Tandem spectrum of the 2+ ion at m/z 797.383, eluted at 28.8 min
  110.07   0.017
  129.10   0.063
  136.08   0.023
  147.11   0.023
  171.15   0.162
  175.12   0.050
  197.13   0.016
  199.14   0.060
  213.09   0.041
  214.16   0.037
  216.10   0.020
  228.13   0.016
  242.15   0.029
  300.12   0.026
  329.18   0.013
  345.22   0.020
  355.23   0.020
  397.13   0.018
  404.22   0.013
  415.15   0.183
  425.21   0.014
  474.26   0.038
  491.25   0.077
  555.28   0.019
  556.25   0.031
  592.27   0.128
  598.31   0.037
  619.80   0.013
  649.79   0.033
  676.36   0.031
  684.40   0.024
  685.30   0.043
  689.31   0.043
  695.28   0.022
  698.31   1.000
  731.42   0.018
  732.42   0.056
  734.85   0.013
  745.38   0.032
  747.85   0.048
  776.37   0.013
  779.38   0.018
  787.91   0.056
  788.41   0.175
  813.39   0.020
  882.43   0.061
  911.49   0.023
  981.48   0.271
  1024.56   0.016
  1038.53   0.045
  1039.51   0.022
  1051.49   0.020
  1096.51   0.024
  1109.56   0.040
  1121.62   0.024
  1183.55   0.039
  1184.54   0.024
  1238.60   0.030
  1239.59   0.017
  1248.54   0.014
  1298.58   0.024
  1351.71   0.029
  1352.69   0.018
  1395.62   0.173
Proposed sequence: VVPDSDPAKEMYSR
ID confidence: very high
Elemental formula: C68H108N18O24S
Intensity explained: 68%
Bonds covered: 11 of 13
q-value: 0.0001
Neutral mass: 1592.751 Da
Ion assignments: 175.12 [y1]; 425.21 [y3]; 556.25 [y4]; 685.30 [y5]; 813.39 [y6]; 981.48 [y8]; 491.25 [y8^2]; 1096.51 [y9]; 1183.55 [y10]; 592.27 [y10^2]; 1298.58 [y11]; 649.79 [y11^2]; 1395.62 [y12]; 698.31 [y12^2]; 747.85 [y13^2]; 199.14 [b2]; 689.31 [y12-18^2]; 171.15 [a2]; 197.13 [VP internal]; 213.09 [PD internal]; 300.12 [PDS internal]; 329.18 [AKE internal]; 415.15 [PDSD internal]; 136.08 [imm Y]

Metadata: Digest: trypsin.